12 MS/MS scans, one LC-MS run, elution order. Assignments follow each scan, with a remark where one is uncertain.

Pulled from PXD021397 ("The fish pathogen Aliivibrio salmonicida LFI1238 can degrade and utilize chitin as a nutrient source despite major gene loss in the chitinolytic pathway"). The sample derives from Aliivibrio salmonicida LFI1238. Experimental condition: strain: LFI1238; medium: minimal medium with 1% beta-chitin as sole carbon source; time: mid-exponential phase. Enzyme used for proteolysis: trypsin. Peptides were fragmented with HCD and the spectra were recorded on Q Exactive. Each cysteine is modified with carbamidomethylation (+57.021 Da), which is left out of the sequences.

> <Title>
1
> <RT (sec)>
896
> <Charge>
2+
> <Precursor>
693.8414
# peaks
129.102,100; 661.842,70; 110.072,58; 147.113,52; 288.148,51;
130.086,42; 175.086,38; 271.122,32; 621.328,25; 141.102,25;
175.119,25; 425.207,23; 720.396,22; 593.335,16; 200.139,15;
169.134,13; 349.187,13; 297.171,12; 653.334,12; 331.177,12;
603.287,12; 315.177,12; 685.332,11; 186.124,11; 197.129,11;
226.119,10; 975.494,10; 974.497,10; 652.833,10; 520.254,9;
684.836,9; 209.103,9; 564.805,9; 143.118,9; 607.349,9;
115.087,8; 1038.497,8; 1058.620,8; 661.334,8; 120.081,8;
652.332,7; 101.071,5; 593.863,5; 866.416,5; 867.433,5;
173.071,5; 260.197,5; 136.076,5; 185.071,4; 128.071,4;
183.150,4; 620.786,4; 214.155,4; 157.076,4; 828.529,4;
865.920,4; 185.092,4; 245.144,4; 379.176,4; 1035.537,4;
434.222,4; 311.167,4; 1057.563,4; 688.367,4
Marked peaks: -
Top candidate: unknown

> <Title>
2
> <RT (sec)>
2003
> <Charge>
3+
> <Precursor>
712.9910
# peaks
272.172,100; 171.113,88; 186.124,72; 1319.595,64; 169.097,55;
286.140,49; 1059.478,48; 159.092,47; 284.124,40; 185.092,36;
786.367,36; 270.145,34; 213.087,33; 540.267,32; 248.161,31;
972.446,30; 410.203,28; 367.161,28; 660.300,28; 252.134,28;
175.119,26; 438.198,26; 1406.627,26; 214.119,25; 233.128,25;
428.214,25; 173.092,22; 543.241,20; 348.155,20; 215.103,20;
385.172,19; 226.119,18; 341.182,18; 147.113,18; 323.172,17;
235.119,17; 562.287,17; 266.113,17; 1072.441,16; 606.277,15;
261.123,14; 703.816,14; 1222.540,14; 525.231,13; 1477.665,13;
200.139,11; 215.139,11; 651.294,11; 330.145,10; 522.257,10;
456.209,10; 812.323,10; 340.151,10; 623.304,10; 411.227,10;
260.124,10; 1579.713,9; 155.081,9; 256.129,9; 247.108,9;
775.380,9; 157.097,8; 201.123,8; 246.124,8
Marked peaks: -
Top candidate: unknown

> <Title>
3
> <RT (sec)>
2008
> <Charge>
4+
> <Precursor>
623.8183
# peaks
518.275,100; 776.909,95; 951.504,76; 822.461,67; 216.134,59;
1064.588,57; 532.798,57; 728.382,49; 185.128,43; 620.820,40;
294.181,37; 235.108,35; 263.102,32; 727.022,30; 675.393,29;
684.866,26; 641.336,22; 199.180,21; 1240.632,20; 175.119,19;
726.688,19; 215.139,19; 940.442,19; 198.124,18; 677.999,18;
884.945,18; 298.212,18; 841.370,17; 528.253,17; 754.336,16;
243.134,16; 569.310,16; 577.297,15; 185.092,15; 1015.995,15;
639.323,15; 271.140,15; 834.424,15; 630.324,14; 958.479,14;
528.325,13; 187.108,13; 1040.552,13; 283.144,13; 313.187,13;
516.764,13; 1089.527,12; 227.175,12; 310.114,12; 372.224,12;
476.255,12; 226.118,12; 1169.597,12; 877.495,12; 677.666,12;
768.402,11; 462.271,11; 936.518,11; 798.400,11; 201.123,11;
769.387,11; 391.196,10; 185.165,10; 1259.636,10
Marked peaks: -
Top candidate: no reliable match

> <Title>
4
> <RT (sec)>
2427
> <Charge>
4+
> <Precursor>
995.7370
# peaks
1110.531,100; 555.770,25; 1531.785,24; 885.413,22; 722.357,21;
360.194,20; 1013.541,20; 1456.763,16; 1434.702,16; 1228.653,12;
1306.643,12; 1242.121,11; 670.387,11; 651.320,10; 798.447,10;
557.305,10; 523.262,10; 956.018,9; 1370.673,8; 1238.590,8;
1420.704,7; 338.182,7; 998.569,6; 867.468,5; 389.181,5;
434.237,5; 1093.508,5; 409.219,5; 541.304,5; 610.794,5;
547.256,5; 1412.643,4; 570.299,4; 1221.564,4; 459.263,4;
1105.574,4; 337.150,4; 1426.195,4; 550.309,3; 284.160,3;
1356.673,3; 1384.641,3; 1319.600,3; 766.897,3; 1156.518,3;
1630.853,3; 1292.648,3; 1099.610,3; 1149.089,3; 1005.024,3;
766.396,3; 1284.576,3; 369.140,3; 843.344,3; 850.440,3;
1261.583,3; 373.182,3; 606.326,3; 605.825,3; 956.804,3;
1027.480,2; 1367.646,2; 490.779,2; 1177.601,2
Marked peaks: -
Top candidate: none found
Part of the spectrum fits: M(ox)IVVPNGGVIGSPITNYSR/2 at m/z 995.53, with b3 360.194, b4 459.263, y7 850.440, y15 1531.785, y16 1630.853

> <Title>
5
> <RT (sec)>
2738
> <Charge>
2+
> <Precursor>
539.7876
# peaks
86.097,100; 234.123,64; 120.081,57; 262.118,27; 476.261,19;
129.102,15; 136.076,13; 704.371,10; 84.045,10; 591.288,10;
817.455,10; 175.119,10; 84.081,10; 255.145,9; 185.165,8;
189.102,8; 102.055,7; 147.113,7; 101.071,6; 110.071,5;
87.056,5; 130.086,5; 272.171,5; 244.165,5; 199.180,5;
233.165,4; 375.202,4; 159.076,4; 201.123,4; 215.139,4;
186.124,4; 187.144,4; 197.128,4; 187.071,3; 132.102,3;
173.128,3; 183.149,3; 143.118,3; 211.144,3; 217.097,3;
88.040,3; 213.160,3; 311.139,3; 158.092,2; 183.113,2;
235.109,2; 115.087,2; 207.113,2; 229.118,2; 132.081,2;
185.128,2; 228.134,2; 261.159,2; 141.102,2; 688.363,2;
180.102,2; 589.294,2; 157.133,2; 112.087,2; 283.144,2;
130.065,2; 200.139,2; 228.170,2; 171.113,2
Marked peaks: -
Top candidate: unidentified

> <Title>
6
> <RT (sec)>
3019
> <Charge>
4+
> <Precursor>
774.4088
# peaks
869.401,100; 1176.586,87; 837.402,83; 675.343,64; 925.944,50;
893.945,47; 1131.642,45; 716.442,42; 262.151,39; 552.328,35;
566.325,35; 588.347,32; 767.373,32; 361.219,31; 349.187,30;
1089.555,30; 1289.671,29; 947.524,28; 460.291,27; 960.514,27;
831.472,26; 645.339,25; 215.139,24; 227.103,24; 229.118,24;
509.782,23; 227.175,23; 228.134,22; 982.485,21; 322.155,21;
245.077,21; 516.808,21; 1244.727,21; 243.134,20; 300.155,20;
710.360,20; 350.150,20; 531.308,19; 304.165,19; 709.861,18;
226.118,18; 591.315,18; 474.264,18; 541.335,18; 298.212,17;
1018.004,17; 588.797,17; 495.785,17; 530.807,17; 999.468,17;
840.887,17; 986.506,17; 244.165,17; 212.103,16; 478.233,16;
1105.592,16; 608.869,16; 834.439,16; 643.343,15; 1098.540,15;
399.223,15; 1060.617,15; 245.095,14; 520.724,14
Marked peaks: -
Top candidate: unknown

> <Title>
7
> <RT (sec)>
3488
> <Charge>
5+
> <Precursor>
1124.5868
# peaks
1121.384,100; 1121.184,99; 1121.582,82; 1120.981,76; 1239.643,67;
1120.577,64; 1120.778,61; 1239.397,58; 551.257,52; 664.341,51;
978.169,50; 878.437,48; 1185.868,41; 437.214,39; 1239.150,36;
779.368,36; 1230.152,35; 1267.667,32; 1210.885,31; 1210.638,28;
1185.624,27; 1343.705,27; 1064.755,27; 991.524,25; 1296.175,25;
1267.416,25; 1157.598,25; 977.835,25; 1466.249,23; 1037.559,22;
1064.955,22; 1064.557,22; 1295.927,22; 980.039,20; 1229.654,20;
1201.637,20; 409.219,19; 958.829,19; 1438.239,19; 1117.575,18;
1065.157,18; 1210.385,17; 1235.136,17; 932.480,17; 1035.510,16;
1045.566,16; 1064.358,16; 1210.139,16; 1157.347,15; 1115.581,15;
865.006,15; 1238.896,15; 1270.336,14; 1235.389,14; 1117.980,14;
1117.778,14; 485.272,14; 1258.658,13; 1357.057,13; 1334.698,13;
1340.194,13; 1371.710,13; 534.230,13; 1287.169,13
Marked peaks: -
Top candidate: unassigned

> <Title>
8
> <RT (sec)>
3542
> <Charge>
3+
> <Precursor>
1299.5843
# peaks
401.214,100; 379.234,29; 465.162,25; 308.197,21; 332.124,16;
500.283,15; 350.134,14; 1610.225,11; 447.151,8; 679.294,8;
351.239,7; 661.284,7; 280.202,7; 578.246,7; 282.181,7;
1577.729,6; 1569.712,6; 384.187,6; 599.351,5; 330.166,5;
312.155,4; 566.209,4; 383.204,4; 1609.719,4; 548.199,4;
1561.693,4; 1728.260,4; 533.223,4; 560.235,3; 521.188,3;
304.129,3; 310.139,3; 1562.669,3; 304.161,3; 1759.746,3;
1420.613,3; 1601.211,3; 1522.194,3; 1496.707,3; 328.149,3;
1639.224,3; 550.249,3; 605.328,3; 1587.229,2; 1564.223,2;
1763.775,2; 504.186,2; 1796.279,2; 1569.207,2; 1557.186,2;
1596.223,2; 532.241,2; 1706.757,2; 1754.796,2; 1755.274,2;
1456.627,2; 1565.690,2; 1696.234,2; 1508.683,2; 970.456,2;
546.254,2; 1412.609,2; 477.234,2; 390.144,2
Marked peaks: -
Top candidate: none found

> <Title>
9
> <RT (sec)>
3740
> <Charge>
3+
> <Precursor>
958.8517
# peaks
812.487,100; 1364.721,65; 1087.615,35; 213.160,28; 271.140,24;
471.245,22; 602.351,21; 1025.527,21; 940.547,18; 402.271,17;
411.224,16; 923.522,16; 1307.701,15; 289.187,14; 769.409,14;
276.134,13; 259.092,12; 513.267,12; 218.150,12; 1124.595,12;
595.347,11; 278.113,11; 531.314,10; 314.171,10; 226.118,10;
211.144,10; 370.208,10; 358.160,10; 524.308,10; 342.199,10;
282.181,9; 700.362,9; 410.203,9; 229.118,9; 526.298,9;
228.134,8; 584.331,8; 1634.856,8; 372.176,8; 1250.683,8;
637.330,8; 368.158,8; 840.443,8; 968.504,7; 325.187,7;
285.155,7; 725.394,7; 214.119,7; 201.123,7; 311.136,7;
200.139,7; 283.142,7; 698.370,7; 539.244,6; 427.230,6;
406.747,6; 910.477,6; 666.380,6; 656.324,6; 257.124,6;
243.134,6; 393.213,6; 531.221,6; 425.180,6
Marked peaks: -
Top candidate: unassigned

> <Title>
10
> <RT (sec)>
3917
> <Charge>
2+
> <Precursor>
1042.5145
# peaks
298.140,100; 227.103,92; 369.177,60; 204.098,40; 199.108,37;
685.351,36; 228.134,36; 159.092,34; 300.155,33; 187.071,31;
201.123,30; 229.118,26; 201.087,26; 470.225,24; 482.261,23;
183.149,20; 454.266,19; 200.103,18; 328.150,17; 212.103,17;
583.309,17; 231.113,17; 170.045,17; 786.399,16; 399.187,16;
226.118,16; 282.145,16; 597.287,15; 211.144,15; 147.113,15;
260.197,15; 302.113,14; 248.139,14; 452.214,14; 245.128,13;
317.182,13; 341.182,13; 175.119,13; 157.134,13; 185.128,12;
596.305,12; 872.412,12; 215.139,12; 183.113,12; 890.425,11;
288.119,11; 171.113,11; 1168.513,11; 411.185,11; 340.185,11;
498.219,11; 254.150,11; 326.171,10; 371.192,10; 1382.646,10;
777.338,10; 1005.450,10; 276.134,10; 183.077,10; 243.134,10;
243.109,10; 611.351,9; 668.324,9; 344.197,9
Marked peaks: -
Top candidate: no confident match

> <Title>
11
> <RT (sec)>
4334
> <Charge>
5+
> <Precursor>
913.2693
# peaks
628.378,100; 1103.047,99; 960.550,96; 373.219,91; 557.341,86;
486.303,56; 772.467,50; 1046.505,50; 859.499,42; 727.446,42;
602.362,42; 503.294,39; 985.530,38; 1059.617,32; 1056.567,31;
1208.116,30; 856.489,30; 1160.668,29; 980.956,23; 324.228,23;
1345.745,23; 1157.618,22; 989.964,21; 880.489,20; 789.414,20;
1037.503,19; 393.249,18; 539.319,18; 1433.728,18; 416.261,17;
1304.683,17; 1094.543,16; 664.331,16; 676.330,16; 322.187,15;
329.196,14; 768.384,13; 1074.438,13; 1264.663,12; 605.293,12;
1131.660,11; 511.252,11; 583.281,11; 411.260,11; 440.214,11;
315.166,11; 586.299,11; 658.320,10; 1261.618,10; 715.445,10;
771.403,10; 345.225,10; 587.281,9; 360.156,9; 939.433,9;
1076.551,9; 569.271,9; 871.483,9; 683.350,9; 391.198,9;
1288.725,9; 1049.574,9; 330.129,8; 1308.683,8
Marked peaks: -
Top candidate: no reliable match

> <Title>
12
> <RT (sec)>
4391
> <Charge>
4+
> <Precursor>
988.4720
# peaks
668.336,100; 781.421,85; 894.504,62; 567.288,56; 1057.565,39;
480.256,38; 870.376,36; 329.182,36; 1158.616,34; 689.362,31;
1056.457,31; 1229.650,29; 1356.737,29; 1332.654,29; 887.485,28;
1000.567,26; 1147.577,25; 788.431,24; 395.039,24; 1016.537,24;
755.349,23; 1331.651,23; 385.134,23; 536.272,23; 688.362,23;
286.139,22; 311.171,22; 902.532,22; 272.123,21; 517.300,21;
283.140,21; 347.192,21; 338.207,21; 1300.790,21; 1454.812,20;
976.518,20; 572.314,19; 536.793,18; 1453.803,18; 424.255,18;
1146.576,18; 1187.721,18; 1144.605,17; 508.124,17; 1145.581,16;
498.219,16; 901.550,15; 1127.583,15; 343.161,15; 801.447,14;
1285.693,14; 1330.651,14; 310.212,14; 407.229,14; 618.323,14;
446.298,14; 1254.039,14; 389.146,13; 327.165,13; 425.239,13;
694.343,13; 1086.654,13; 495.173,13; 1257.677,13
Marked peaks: -
Top candidate: not identified